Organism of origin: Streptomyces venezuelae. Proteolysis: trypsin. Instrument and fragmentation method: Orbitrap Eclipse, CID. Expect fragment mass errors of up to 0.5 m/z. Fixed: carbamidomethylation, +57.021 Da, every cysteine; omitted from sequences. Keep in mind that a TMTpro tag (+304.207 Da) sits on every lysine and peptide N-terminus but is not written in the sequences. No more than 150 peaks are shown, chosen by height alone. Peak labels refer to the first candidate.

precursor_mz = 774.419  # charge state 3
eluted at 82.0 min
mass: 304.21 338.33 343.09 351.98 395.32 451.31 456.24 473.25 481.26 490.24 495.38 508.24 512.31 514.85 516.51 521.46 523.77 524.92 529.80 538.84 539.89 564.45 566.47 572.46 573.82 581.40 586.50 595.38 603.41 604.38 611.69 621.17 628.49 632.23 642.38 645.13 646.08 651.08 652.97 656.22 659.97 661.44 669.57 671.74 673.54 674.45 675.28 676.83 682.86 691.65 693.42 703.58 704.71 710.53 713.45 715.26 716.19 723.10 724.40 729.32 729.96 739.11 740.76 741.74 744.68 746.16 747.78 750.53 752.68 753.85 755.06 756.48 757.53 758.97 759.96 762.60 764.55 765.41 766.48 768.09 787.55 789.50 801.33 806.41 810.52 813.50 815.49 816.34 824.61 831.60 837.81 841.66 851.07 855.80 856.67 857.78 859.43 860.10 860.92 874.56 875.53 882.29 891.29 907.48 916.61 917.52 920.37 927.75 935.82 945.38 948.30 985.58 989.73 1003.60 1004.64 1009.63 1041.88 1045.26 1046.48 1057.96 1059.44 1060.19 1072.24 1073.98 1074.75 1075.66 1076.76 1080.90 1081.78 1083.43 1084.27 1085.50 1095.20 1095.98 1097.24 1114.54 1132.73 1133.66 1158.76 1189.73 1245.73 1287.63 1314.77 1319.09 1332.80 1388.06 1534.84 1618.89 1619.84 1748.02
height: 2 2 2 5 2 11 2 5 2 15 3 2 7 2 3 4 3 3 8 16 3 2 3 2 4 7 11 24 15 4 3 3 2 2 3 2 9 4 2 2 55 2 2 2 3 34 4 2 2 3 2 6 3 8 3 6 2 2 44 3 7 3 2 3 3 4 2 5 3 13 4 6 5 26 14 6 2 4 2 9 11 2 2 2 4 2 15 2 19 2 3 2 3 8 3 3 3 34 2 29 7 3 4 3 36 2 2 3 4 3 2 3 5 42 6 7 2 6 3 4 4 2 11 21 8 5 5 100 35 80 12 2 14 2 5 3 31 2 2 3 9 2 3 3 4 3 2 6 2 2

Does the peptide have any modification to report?
No, none to report.

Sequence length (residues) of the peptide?
A total of 18 residues.

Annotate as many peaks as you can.
304.21 y(2) | 490.24 y(3) | 603.41 y(4) | 674.45 y(5) | 787.55 y(6) | 874.56 y(7) | 1003.60 y(8) | 1132.73 y(9) | 1245.73 y(10) | 1332.80 y(11) | 1618.89 y(15) | 1748.02 y(16) | 703.58 b(3) | 831.60 b(5) | 989.73 b(7) | 1076.76 b(8) | 538.84 b(8)^2+ | 1189.73 b(9) | 595.38 b(9)^2+ | 659.97 b(10)^2+ | 724.40 b(11)^2+ | 1534.84 b(12) | 768.09 b(12)^2+ | 824.61 b(13)^2+ | 860.10 b(14)^2+ | 916.61 b(15)^2+ | 1009.63 b(16)^2+ | 1073.98 b(17)^2+ | 473.25 y(3)-17 | 985.58 y(8)-18 | 586.50 b(9)-18^2+ | 758.97 b(12)-18^2+ | 815.49 b(13)-18^2+ | 604.38 y(4) M+1 | 675.28 y(5) M+1 | 704.71 b(3) M+1 | 875.53 y(7) M+1 | 1004.64 y(8) M+1 | 1133.66 y(9) M+1 | 1619.84 y(15) M+1

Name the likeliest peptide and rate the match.
RLEAGGTSLEESLALWER 99%

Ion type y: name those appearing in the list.
y2, y3, y4, y5, y6, y7, y8, y9, y10, y11, y15 and y16.

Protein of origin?
Exodeoxyribonuclease 7 small subunit (xseB, A0A5P2APU9), residues 25 to 42.

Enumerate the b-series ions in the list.
b3, b5, b7, b8, b9, b10, b11, b12, b13, b14, b15, b16 and b17.